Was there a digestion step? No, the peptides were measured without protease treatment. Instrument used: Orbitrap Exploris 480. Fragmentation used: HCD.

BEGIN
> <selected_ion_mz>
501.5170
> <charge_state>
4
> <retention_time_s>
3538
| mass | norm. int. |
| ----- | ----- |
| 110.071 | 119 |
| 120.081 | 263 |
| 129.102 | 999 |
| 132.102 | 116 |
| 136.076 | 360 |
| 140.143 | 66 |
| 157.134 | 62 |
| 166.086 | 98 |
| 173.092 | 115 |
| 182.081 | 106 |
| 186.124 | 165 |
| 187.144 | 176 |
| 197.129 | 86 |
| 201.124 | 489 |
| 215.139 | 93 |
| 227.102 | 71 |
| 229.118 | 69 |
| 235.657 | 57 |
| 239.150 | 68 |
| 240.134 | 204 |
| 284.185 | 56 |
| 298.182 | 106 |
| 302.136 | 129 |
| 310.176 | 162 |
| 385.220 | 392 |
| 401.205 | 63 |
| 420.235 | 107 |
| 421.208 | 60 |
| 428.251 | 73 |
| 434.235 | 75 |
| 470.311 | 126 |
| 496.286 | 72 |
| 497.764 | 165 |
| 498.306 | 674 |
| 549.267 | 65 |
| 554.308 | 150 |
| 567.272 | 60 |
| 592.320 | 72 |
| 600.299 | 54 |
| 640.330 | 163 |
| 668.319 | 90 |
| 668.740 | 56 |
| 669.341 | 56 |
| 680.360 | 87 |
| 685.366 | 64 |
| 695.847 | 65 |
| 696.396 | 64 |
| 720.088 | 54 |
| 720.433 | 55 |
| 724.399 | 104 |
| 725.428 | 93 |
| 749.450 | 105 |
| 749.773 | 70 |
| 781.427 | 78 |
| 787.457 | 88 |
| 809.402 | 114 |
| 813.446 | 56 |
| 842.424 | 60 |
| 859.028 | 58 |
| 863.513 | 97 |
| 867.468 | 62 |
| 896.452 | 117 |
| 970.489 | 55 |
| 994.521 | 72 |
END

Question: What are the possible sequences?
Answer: DLRLPEGDLGKEIEQKY
Conf.: almost certain

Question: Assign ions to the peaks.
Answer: immonium Y at 136.076, y1+ at 182.081, internal GK at 186.124, a2+ at 201.124, internal PE at 227.102, b2+ at 229.118, b5++ at 298.182, y2+ at 310.176, b3+ at 385.220, y3-NH3+ at 421.208, internal LGKE at 428.251, a4+ at 470.311, internal RLPE at 496.286, y8++ at 497.764, b4+ at 498.306, y4-H2O+ at 549.267, y9++ at 554.308, y4+ at 567.272, y15+++ at 592.320, y11++ at 640.330, y5+ at 680.360, y12-H2O++ at 695.847, b6+ at 724.399, b7+ at 781.427, y6+ at 809.402, b8+ at 896.452, y8+ at 994.521

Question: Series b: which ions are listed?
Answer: b2, b3, b4, b5, b6, b7 and b8.

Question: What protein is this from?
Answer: Eukaryotic translation initiation factor 5A-1 (EIF5A, P63241, Homo sapiens), residues 111 to 127; it is shared, with other genes numbering 1.